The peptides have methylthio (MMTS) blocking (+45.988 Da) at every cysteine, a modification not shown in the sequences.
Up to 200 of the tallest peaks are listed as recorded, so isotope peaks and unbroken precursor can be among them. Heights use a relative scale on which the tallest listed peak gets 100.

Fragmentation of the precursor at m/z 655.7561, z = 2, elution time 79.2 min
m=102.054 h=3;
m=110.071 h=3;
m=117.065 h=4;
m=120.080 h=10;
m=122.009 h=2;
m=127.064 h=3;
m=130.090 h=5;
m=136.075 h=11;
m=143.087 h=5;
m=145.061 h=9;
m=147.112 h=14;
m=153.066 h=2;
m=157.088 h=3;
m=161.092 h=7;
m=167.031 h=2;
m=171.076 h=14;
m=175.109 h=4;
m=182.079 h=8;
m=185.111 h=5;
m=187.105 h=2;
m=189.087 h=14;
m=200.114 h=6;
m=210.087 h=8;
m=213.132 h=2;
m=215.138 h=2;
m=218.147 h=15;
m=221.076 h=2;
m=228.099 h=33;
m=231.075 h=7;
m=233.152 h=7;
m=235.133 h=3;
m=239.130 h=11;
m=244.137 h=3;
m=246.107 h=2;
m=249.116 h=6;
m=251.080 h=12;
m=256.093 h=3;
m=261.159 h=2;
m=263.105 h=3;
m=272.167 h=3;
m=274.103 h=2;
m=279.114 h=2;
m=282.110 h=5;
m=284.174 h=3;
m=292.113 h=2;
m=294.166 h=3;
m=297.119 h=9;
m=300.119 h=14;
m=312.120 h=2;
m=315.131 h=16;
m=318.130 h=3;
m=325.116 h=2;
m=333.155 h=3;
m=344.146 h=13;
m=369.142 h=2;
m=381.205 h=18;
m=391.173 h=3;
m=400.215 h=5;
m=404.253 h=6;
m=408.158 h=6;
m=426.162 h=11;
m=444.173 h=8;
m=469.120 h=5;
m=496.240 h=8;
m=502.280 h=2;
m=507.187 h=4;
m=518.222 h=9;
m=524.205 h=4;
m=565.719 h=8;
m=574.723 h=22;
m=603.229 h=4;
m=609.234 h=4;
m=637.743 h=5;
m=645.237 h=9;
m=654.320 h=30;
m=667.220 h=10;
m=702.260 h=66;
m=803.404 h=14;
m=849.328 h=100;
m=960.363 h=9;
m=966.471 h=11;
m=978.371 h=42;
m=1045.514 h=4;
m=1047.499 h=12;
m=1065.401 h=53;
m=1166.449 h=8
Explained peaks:
147.11,y1 +K
218.15,y2 +A
496.24,y4 +N(deam)Y
645.24,y5 +C
702.26,y6 +G
849.33,y7 +F
978.37,y8 +E
1065.40,y9 +S
1166.45,y10 +T
145.06,b2 +GS
246.11,b3 +T
960.36,y8-H2O
574.72,y10-H2O++
228.10,b3-H2O
315.13,b4-H2O
444.17,b5-H2O
117.07,a2
161.09,internal-ST-CO
171.08,internal-ST-H2O
189.09,internal-ST
300.12,internal-TSE-H2O
318.13,internal-TSE
469.12,internal-FGCN(deam)
102.05,imm E
120.08,imm F
136.08,imm Y
ID: GSTSEFGCN(deam)YAK, probability 0.95
PTMs: deamidation on N9 | Formula: C54H79N13O21S2 | Theoretical neutral mass: 1309.4955 Da | Mass error: +1.6 ppm | Share of listed intensity explained: 59% | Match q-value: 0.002 | Taxon: Heligmosomoides polygyrus

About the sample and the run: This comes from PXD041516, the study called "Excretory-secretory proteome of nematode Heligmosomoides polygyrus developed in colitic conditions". The sample derives from Heligmosomoides polygyrus bakeri. Recorded for this sample: material: excretory-secretory products; time: L4 stage (6 days post infection). For digestion, trypsin was used. Instrument | LTQ Orbitrap Elite.